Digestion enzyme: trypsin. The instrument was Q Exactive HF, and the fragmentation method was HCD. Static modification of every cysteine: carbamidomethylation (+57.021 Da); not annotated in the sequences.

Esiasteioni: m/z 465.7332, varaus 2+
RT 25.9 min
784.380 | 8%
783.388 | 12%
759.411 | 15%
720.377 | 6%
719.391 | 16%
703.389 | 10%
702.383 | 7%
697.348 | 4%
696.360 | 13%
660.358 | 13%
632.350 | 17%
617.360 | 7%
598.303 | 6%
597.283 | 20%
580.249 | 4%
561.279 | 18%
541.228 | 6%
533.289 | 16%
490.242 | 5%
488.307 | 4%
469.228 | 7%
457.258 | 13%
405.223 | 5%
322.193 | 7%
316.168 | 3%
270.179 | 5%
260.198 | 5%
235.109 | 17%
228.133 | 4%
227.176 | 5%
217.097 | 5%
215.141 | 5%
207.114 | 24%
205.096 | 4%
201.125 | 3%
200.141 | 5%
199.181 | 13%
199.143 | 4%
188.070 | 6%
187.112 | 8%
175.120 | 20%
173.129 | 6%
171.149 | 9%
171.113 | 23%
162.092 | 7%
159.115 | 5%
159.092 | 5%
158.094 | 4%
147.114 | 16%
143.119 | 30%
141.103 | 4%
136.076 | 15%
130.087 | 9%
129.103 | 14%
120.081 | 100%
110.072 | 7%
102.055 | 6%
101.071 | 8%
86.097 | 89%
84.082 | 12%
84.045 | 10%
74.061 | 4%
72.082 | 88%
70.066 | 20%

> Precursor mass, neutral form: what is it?
Neutral mass: 929.452 Da; formula: (m/z − 1.00728) × 2.

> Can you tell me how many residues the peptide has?
The peptide is 7 residues long.

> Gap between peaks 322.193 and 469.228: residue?
Between the peaks lies a gap of 147.035, matching methionine (M) with oxidation, for which the residue mass is 147.035.

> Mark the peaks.
175.120 y1 +R | 322.193 y2 +F | 469.228 y3 +M[+15.9949] | 597.283 y4 +Q | 696.360 y5 +V | 783.388 y6 +S | 235.109 b2 +FS | 158.094 y1-NH3 | 533.289 y4-CH4SO | 580.249 y4-NH3 | 719.391 y6-CH4SO | 217.097 b2-H2O | 316.168 b3-H2O | 207.114 a2 | 72.082 immonium V | 84.045 immonium Q-NH3 | 101.071 immonium Q | 120.081 immonium F

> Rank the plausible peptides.
FSVQM[+15.9949]FR 0.99

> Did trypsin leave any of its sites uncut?
It has none.

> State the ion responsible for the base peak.
Peak at m/z 120.081, assigned immonium F: the immonium ion of phenylalanine.